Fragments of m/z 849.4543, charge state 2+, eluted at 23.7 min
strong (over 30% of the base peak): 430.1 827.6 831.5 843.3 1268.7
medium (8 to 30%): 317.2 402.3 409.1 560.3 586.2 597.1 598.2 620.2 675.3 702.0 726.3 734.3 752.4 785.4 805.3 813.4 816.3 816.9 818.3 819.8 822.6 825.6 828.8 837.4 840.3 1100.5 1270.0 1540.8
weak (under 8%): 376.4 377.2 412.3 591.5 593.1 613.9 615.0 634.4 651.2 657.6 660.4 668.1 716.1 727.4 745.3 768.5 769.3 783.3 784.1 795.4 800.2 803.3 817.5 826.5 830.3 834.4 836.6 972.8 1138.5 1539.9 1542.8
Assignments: 560.3 is y5, 843.3 is y8, 1100.5 is y11, 586.2 is y12++, 1268.7 is y13, 317.2 is b1, 430.1 is b2, 726.3 is b6, 1138.5 is b10, 412.3 is b2-H2O, 837.4 is b7-H2O, 402.3 is a2, 840.3 is precursor-H2O++, 727.4 is b6 M+1
Rank 1: [TMT6plex]-SIPAGAEPGEK[Acetyl]GSAR
Assignment confidence: 99%
Molecular formula: C69[13C]4H121N20[15N]O25
Calculated monoisotopic mass: 1696.8947 Da
Bonds covered: 7 of 14
Species: Homo sapiens
Neutral mass: 1696.894 Da

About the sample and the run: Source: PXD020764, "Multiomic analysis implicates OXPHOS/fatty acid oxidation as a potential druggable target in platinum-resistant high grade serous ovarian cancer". This sample is of Homo sapiens origin. Experimental condition: material: cells; health: high grade serous ovarian cancer; extract: acetyl-lysine peptide enrichment (acetylome); multiplexed conditions: cell line pairs (platinum-sensitive and resistant), carboplatin 8 h, 24 h or vehicle, plus bridge channel. Protease used: trypsin. Instrument: Orbitrap Fusion, CID. MS2 resolution: low (0.5 m/z tolerance).